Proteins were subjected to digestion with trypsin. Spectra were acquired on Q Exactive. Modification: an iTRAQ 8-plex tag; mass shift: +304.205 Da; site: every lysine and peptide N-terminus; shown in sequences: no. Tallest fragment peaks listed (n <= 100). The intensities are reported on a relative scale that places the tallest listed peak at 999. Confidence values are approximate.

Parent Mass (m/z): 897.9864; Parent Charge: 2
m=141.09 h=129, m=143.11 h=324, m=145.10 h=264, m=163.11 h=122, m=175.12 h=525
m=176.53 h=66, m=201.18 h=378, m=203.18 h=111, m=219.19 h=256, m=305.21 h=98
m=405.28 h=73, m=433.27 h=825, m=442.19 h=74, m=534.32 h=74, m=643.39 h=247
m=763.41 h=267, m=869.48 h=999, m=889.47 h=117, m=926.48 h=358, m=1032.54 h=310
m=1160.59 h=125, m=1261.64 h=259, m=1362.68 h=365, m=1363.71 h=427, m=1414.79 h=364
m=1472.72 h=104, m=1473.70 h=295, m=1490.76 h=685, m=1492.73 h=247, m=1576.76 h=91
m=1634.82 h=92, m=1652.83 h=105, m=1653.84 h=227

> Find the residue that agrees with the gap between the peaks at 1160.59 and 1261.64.
Spacing 101.05 -> threonine (T), residue mass 101.05.

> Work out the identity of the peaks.
175.12 -> y1; 305.21 -> cleaved tag; 405.28 -> a1; 433.27 -> b1; 534.32 -> b2; 643.39 -> y6; 763.41 -> b4; 869.48 -> y8; 889.47 -> p-NH3 2+; 926.48 -> b5; 1032.54 -> y9; 1160.59 -> y10; 1261.64 -> y11; 1362.68 -> y12

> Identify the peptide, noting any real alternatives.
* QTTQYPEANALVR | 99%

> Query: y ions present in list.
y1, y6, y8, y9, y10, y11 and y12.

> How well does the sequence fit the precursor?
The calculated m/z is 897.9862, so the error is +0.2 ppm.

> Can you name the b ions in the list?
b1, b2, b4 and b5.

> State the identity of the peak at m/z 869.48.
m/z 869.48 represents y8, namely the last 8 residues (PEANALVR), charge 1+.